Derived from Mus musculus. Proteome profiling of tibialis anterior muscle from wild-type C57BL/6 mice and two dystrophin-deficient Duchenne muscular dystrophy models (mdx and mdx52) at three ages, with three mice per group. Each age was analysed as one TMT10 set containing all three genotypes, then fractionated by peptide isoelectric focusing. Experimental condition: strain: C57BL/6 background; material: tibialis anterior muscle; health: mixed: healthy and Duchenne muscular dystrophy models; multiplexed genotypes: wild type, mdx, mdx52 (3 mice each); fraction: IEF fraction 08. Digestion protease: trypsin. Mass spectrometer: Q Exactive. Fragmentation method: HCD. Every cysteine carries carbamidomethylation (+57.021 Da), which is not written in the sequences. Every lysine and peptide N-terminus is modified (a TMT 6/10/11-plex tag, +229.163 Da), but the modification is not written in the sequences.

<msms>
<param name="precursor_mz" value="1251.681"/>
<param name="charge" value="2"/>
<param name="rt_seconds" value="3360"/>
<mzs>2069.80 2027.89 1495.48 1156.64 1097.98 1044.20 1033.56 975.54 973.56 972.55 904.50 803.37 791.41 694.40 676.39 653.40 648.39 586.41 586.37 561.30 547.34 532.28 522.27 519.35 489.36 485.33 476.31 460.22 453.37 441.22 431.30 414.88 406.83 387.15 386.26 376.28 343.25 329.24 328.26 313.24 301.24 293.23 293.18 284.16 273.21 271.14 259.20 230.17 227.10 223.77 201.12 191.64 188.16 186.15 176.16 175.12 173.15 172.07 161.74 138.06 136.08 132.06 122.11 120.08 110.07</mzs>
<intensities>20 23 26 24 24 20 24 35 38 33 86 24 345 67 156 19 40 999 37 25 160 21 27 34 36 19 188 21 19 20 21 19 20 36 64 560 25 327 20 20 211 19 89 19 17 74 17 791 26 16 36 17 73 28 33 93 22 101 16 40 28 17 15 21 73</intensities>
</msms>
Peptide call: VFAEN[+0.9840]LAGLSNPSPSSDPIK, 99%
Modified residues: deamidation on N5
Elemental formula: C106[13C]8H182N24[15N]2O36
Explained intensity: 74%
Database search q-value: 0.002
Protein: Titin (Ttn, A2ASS6)
Location: 19566-19585
Precursor neutral mass: 2501.347 Da
Stretches of unproven order: G8-N11, P12-S13, P14-D17
Fragment annotation: Imm-F at 120.08; int. LS at 201.12; cleaved tag at 230.17; a1 at 301.24; b1 at 329.24; y1 at 376.28; int. PSSD at 387.15; b2 at 476.31; y2 at 489.36; a3 at 519.35; b3 at 547.34; y3 at 586.41; a4 at 648.39; b4 at 676.39; b5 at 791.41; b6 at 904.50; y7 at 972.55; y7 M+1 at 973.56; b7 at 975.54; y9 at 1156.64